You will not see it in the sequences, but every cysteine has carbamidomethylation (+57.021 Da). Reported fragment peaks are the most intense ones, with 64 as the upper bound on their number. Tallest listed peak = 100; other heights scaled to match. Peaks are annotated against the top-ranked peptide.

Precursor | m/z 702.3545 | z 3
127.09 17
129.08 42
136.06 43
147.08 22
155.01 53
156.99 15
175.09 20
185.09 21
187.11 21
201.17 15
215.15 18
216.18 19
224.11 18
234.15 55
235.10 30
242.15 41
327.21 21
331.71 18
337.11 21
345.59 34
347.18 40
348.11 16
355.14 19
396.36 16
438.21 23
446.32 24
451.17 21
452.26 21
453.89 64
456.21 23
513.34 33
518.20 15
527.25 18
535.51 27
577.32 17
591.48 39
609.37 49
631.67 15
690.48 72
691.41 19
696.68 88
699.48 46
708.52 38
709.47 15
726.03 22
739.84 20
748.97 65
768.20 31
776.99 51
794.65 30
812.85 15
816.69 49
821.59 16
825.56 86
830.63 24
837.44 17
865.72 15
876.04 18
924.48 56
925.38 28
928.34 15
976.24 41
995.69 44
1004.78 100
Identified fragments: 147.08 y1, 234.15 y2, 347.18 y3, 446.32 y4, 609.37 y5, 837.44 y7, 924.48 y8, 776.99 y13++, 825.56 y14++, 876.04 y15++, 976.24 y17++, 1004.78 y18++, 155.01 b2, 242.15 b3, 355.14 b4, 456.21 b5, 345.59 b7++, 396.36 b8++, 453.89 b9++, 591.48 b11++, 699.48 b13++, 748.97 b14++, 830.63 b15++, 129.08 y1-H2O, 216.18 y2-H2O, 224.11 b3-H2O, 438.21 b5-H2O, 739.84 b14-H2O++, 821.59 b15-H2O++, 127.09 a2, 327.21 a4, 527.25 b10++ or y9++, 690.48 b7 or b13-H2O++, 708.52 y6 or y12++, 696.68 prec-H2O+++, 136.06 immonium Y, 925.38 y8 iso1
Ranked matches:
- PGSITPHTDFQSEVYVLSK [0.99]
Calculated mass: 2104.0477 Da | Bonds covered: 17 of 18 | Protein: Elongation factor Tu (tuf, A0A147J9N6) | Residues: 299-317 | Observed mass: 2104.042 Da | Residues the ladder does not order: F10-Q11

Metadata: Organisms in this study: Rhizobium sp. Leaf68 and Sphingomonas sp. Leaf257. Cleavage enzyme: trypsin. Instrument used: Orbitrap Fusion. Fragmentation used: HCD. Fragments were measured at unit resolution, so match them within 0.5 m/z.